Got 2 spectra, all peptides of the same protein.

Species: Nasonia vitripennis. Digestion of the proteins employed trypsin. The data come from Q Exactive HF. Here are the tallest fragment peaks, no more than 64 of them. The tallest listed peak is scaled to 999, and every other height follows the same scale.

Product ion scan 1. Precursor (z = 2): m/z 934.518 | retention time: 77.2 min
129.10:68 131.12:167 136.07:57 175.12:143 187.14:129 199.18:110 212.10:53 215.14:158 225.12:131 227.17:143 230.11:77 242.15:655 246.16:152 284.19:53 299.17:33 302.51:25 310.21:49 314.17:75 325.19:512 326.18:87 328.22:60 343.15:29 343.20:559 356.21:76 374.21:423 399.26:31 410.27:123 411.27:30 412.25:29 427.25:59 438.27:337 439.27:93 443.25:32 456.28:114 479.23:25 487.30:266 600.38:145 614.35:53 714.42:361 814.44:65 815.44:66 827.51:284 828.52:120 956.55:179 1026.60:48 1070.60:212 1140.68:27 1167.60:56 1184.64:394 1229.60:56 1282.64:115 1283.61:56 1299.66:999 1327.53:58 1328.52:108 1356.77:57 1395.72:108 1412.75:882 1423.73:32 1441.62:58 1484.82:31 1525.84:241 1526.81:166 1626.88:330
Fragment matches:
1299.66 y11
1412.75 y12
242.15 b2
343.20 b3
325.19 b3-H2O
374.21 y3
1184.64 y10
714.42 y6
438.27 b4-H2O
1626.88 y14
827.51 y7
487.30 y4
1525.84 y13
1070.60 y9
956.55 y8
215.14 internal-TI
246.16 y2
600.38 y5
227.17 internal-II
175.12 y1
225.12 b2-NH3
187.14 internal-TI-CO
1282.64 y11-NH3
456.28 b4
199.18 internal-II-CO
1395.72 y12-NH3
230.11 internal-QT
328.22 internal-TII
1167.60 y10-NH3
212.10 internal-QT-H2O
310.21 internal-TII-H2O
443.25 internal-TIID
Candidates:
1. LQTIIDNNEINLIQAR	secure, 99%

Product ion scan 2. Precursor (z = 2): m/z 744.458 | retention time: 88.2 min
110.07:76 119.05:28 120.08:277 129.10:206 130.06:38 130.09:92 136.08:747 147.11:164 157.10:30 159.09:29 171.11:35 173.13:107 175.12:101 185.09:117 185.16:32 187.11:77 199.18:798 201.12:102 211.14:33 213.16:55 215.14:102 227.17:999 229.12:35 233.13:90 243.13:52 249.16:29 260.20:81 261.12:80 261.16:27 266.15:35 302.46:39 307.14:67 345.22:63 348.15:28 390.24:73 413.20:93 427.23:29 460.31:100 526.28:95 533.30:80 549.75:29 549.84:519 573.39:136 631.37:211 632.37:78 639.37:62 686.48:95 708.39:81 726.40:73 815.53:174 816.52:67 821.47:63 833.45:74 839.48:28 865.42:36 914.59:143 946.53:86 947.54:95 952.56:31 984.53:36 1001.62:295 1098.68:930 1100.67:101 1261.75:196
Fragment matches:
227.17 b2
1098.68 y10
199.18 a2
136.08 imm(Y)
549.84 y10^2
1001.62 y9
631.37 y11^2
129.10 y1-H2O
1261.75 y11
815.53 y7
147.11 y1
914.59 y8
573.39 y5
185.09 internal-PS
173.13 internal-LS-CO
201.12 internal-LS
215.14 internal-EI-CO
460.31 y4
526.28 internal-PSVEI
686.48 y6
413.20 internal-PSVE
130.09 y1-NH3
233.13 internal-YP-CO
260.20 y2
261.12 internal-YP
187.11 internal-SV
390.24 b3
639.37 internal-PSVEIL
243.13 internal-EI
229.12 internal-VE
157.10 internal-PS-CO
Candidates:
1. ILYPSVEILSLLK	secure, 99%

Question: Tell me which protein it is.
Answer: UBX domain-containing protein (100122905, A0A7M7LMJ2).

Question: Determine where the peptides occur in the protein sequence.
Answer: LQTIIDNNEINLIQAR (257-272), ILYPSVEILSLLK (405-417).

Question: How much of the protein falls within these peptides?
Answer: Together they cover 29 out of 433 residues (7%).